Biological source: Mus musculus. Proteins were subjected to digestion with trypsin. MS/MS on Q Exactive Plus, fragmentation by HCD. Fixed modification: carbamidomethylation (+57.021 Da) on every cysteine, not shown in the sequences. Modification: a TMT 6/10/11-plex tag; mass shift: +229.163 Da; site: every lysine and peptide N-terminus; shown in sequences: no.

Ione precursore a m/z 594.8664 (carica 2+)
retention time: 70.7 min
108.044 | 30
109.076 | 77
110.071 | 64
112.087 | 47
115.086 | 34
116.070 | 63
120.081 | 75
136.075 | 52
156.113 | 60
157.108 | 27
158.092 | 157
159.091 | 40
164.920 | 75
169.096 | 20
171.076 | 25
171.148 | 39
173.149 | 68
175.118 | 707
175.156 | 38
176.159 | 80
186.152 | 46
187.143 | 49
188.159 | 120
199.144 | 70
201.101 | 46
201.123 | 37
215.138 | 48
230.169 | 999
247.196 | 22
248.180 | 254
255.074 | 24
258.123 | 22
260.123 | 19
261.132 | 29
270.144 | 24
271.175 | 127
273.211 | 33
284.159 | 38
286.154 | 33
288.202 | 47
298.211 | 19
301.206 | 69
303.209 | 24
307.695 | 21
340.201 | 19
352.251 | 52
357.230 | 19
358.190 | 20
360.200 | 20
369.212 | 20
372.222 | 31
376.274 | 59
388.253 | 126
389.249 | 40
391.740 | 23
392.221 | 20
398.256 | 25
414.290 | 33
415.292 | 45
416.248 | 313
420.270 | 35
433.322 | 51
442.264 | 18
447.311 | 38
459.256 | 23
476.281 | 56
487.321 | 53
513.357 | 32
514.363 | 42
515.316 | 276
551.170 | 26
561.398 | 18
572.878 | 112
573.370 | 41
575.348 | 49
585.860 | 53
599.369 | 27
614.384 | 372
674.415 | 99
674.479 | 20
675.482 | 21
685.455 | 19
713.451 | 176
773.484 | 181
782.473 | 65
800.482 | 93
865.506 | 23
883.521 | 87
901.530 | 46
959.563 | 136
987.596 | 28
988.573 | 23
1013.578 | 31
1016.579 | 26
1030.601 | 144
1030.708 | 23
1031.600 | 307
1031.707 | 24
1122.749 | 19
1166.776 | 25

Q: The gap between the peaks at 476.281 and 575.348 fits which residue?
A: gap=99.067; residue=valine (V); residue mass=99.068

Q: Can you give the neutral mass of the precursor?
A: A neutral mass of 1187.718 Da follows from (m/z − 1.00728) × 2.

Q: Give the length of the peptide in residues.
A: It contains 8 residues.

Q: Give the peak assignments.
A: y1 (175.118); y2 (288.202); y3 (389.249); y4 (476.281); y5 (575.348); y6 (674.415); y7 (773.484); b1 (416.248); b2 (515.316); b3 (614.384); b4 (713.451); b5 (800.482); b6 (901.530); y1-H2O (157.108); y1-NH3 (158.092); y2-NH3 (271.175); y3-NH3 (372.222); y4-NH3 (459.256); b5-H2O (782.473); b6-H2O (883.521); a1 (388.253); a2 (487.321); a4 (685.455); p-H2O 2+ (585.860); int. VV-CO (171.148); int. TL-CO (187.143); int. VV (199.144); int. TL (215.138); int. VVV (298.211); R-NH3 immonium (112.087); W immonium (159.091); whole tag (230.169)

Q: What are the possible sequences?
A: WVVVSTLR [secure]

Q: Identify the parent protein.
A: BCAS3 microtubule associated cell migration factor (Bcas3, Q8CCN5), residues 419 to 426.

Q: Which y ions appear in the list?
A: y1, y2, y3, y4, y5, y6 and y7.